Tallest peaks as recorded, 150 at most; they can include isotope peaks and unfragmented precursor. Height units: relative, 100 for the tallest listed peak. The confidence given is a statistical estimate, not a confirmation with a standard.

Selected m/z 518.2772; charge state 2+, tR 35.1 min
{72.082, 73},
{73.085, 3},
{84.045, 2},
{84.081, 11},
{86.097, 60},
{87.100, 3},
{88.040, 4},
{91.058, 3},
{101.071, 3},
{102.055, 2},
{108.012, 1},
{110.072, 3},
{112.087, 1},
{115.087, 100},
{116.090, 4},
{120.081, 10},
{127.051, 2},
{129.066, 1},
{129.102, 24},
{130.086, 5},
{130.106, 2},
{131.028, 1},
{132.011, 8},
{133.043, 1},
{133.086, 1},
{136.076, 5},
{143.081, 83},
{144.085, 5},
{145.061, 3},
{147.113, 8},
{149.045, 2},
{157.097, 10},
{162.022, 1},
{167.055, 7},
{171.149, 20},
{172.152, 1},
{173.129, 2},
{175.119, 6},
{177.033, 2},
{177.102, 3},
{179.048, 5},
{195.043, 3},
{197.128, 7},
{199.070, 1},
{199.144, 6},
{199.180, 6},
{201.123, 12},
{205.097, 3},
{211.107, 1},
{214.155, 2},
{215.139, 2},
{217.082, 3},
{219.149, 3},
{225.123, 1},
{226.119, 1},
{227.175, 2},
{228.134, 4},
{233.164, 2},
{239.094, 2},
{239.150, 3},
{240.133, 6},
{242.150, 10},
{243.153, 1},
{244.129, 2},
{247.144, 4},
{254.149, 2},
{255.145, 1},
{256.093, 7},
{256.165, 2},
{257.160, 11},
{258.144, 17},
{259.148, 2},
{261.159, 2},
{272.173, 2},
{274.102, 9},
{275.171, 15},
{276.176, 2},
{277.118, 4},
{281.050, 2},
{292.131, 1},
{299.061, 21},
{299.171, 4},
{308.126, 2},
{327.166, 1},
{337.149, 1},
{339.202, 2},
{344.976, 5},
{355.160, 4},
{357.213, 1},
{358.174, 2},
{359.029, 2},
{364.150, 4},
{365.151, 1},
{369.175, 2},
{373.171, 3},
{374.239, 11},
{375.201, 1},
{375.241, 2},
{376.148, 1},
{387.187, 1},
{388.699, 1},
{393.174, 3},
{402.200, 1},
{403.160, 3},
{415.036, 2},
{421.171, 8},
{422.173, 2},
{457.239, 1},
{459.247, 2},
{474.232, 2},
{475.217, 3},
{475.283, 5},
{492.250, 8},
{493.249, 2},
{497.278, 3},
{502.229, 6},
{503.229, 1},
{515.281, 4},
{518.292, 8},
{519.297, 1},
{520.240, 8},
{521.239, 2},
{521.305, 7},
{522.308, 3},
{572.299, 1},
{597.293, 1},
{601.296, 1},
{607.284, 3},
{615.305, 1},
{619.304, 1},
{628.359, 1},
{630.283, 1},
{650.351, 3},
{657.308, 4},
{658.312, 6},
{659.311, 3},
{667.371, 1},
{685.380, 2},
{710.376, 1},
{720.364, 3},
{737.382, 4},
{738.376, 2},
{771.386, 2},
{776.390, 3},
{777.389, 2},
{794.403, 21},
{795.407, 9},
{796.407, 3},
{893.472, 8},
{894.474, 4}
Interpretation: [Carbamyl]-VVGSEFVQK [99%]
Modifications: carbamylation on the N-terminus
Elemental formula: C46H74N12O15
Monoisotopic mass: 1034.5397 Da
Precursor error: +0.2 ppm
Matched intensity: 61%
Assigned peaks: imm. V 72.082; imm. V+i 73.085; imm. E-18 84.045; imm. K-17 84.081; imm. Q 101.071; imm. E 102.055; a1 115.087; a1+i 116.090; imm. F 120.081; internal GS-18 127.051; y1-18 129.102; y1-17 130.086; y1-18+i 130.106; b1 143.081; b1+i 144.085; internal GS 145.061; y1 147.113; internal VG 157.097; internal SE-18 199.070; a2 214.155; internal SE 217.082; internal FV-28 219.149; internal VGS-18 226.119; internal VQ 228.134; b2 242.150; b2+i 243.153; internal VGS 244.129; internal FV 247.144; internal GSE-18 256.093; y2-18 257.160; y2-17 258.144; y2-17+i 259.148; y4^2 261.159; internal GSE 274.102; y2 275.171; y2+i 276.176; internal EF 277.118; b3 299.171; y3-17 357.213; internal SEF 364.150; internal SEF+i 365.151; internal VGSE 373.171; y3 374.239; internal FVQ 375.201; y3+i 375.241; y7-18^2 388.699; internal GSEF 421.171; internal GSEF+i 422.173; y4 521.305; y4+i 522.308; y5 650.351; y6 737.382; y7-18 776.390; y7-18+i 777.389; y7 794.403; y7+i 795.407; y7+2i 796.407; y8 893.472; y8+i 894.474

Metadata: The specimen is from Homo sapiens. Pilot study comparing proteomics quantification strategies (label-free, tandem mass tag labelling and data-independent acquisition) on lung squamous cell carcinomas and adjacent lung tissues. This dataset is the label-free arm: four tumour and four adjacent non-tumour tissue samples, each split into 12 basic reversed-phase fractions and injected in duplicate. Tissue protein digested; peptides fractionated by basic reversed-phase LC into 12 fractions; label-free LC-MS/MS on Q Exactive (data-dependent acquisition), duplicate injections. Protease used: trypsin. The method of fragmentation was HCD.